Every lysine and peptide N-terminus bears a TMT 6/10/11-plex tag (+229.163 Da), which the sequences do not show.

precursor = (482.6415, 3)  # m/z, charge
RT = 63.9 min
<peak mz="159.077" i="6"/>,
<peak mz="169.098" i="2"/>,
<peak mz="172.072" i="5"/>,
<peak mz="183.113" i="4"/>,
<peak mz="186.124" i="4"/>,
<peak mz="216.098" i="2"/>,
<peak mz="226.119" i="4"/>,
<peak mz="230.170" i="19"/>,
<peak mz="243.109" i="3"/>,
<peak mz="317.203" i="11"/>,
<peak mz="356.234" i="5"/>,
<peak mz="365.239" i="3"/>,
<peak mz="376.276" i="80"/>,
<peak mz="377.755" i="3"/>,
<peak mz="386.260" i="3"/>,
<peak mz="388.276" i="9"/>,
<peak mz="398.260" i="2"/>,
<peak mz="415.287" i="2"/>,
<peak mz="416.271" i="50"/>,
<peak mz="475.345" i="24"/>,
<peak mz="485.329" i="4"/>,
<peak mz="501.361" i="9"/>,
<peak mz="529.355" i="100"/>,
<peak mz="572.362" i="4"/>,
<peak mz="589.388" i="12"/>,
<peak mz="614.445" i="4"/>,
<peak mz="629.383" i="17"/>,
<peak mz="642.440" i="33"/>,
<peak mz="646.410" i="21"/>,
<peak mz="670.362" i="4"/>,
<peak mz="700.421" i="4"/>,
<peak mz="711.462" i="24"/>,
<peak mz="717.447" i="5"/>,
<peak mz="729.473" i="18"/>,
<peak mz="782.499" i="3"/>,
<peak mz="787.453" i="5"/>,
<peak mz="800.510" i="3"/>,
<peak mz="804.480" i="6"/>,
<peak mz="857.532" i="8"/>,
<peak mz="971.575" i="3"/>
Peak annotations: 376.276 y1; 475.345 y2; 589.388 y3; 646.410 y4; 717.447 y5; 804.480 y6; 317.203 b1; 416.271 b2; 529.355 b3; 642.440 b4; 729.473 b5; 800.510 b6; 857.532 b7; 971.575 b8; 572.362 y3-NH3; 629.383 y4-NH3; 700.421 y5-NH3; 787.453 y6-NH3; 398.260 b2-H2O; 711.462 b5-H2O; 782.499 b6-H2O; 388.276 a2; 501.361 a3; 614.445 a4; 159.077 int(SA); 172.072 int(GN); 216.098 int(SAG); 243.109 int(AGN); 230.170 cleaved tag
Best candidate: SVLISAGNVK - secure, 99%
Mass error: +0.5 ppm; Intensity explained: 93%; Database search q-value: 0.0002; From protein: Dynein heavy chain, cytoplasmic (Dhc64C, P37276); Location: 2080-2089

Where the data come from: The sample comes from Drosophila melanogaster. The protease here was trypsin. Spectra were acquired by HCD fragmentation; the instrument was Orbitrap Fusion.